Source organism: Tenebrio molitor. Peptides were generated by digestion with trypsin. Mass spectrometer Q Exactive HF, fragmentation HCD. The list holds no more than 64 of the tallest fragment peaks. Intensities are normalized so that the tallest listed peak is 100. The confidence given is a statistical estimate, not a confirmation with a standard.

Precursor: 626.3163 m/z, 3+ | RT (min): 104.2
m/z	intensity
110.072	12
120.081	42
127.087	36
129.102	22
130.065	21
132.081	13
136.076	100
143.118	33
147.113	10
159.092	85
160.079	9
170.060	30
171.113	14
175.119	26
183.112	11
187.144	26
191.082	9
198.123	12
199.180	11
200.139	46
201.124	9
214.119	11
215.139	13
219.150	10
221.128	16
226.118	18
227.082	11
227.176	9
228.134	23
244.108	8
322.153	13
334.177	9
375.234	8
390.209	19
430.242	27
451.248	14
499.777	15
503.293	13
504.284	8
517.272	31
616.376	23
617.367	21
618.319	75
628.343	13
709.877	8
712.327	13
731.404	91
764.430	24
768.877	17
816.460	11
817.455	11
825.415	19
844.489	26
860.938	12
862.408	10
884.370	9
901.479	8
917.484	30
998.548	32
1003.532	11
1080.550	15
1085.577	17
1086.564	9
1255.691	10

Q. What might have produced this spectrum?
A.
- WGNTYGLSPHFLESLR, 0.99

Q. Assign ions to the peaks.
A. imm H at 110.072, imm F at 120.081, imm Y at 136.076, imm W at 159.092, y(1) at 175.119, b(2) at 244.108, internal SPH at 322.153, internal YGL at 334.177, y(3) at 375.234, y(7)++ at 451.248, y(8)++ at 499.777, y(4) at 504.284, y(5) at 617.367, y(11)++ at 628.343, y(12)++ at 709.877, y(6) at 764.430, y(7) at 901.479, y(8) at 998.548, y(9) at 1085.577, y(11) at 1255.691

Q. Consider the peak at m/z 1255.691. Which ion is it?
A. That peak, m/z 1255.691, is y(11): the last 11 residues (GLSPHFLESLR), charge 1+.

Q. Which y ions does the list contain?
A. y1, y3, y4, y5, y6, y7, y8, y9, y11 and y12.